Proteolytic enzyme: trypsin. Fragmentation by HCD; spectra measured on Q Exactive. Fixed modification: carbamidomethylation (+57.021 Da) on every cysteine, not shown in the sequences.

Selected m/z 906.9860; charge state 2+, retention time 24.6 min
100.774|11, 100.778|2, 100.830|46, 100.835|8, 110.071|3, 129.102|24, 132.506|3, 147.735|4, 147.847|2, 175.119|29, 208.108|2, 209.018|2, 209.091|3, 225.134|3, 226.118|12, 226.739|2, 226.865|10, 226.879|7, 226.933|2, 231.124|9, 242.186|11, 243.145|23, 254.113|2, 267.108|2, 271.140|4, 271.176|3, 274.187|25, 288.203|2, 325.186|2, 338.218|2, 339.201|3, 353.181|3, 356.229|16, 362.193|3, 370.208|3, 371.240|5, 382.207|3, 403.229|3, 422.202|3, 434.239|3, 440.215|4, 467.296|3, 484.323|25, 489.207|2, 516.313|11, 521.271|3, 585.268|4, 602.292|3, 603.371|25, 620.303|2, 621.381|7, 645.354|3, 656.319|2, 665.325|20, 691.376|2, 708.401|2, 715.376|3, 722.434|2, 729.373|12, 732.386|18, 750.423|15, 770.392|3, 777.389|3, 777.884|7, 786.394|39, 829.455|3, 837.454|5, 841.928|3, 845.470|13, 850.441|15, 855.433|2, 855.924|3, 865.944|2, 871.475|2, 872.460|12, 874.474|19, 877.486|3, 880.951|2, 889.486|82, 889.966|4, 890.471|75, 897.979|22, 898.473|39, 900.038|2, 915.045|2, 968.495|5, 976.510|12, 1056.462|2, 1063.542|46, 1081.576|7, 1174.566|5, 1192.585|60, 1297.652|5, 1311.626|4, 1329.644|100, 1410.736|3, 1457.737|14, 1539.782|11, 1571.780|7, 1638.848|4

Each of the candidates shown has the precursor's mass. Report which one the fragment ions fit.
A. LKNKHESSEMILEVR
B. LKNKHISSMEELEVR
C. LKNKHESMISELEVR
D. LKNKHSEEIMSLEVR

(C)

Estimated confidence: very strong
Peaks accounted for: 110.071 = immonium H; 175.119 = y1; 242.186 = b2; 243.145 = int KN; 267.108 = int HE; 274.187 = y2; 338.218 = b3-18; 339.201 = b3-17; 356.229 = b3; 371.240 = int KNK; 403.229 = y3; 467.296 = b4-17; 484.323 = b4; 516.313 = y4; 603.371 = b5-18; 621.381 = b5; 645.354 = y5; 656.319 = y11-18^2+; 665.325 = y11^2+; 722.434 = a6; 729.373 = y12^2+; 732.386 = y6; 750.423 = b6; 770.392 = b13^2+; 777.389 = y13-18^2+; 777.884 = y13-17^2+; 786.394 = y13^2+; 837.454 = b7; 841.928 = y14-17^2+; 845.470 = y7; 850.441 = y14^2+; 897.979 = parent-18^2+; 898.473 = parent-17^2+; 968.495 = b8; 976.510 = y8; 1063.542 = y9; 1081.576 = b9; 1174.566 = y10-18; 1192.585 = y10; 1297.652 = b11; 1311.626 = y11-18; 1329.644 = y11; 1410.736 = b12; 1457.737 = y12; 1539.782 = b13; 1571.780 = y13; 1638.848 = b14